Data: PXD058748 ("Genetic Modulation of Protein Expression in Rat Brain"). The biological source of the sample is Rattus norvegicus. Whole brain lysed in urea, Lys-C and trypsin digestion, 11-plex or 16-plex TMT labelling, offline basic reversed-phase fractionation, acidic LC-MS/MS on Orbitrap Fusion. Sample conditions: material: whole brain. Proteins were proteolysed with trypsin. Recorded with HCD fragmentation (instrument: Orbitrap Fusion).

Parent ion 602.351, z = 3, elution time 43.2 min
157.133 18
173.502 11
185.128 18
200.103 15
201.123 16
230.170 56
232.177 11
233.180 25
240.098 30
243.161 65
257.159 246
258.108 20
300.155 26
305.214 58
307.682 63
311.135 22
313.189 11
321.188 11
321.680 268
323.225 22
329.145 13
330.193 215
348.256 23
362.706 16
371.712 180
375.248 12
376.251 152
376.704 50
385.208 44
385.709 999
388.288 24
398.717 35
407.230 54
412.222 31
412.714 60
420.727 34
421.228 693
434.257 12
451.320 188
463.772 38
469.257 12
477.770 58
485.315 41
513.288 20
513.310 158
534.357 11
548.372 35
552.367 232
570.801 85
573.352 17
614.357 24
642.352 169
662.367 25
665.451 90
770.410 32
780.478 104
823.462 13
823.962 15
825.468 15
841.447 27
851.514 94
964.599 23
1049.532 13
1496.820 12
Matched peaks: y1 +K(+304.21) at 451.32; y2 +T at 552.37; y3 +L at 665.45; y4 +D at 780.48; y5 +A at 851.51; y6 +L at 964.60; b1 +(+304.21)-A at 376.25; b2 +H at 513.31; b2++ at 257.16; b3 +E at 642.35; b3++ at 321.68; b4 +Q at 770.41; b4++ at 385.71; b5 +A at 841.45; b5++ at 421.23; b6++ +L at 477.77; b7++ +A at 513.29; b8++ +D at 570.80; y2-H2O at 534.36; b4-H2O++ at 376.70; b5-H2O++ at 412.22; b5-NH3++ at 412.71; b6-NH3++ at 469.26; a1 at 348.26; a2 at 485.32; a3 at 614.36; AL-CO internal at 157.13; AL internal at 185.13; QA internal at 200.10; EQ-H2O internal at 240.10; EQ internal at 258.11; LAD internal at 300.16; EQA-H2O internal at 311.14; QAL internal at 313.19; EQA internal at 329.15; intact tag at 305.21
Suggested sequence: (+304.21)-AHEQALADLTK(+304.21)
Reliability: 99%
Mods: a TMTpro tag on the N-terminus and a TMTpro tag on K11
Calculated mass: 1804.0340 Da
Intensity explained: 79%
Measured neutral mass: 1804.031 Da
Order not fixed by the main ion series: none